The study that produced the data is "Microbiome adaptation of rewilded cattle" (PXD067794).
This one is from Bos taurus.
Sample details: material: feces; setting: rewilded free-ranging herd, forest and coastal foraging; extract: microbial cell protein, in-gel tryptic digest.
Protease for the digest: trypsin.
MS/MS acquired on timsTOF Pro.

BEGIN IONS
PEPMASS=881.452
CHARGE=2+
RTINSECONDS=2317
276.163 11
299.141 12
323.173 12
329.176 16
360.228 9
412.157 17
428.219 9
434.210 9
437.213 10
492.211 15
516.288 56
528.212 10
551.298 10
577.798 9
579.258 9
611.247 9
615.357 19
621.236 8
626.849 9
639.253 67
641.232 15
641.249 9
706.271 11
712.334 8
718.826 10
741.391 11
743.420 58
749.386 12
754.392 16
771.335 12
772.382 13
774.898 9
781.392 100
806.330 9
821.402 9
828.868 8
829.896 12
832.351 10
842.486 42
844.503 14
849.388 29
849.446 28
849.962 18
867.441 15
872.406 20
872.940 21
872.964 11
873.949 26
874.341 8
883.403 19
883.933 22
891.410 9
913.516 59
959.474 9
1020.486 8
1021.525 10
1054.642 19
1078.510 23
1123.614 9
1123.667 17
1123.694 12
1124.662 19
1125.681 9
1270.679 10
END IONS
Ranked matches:
1. TVQM[+31.9898]M[+15.9949]PIAVQVQVNR | highly likely
PTMs: dioxidation on M4 and oxidation on M5 | Calculated monoisotopic mass: 1760.8913 Da | Bond coverage: 9 of 14 | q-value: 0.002 | Residues whose order the peaks leave open: T1-V2, P6-I7, Q12-R15
Fragment annotation: b3 at 329.176, b4 at 492.211, y4 at 516.288, y5 at 615.357, b5-H2O at 621.236, b5 at 639.253, y6 at 743.420, y13^2+ at 781.392, b7-NH3 at 832.351, y7 at 842.486, b7 at 849.388, p-NH3^2+ at 872.940, y8 at 913.516, y10 at 1123.667, y10 isotope at 1124.662, y11 at 1270.679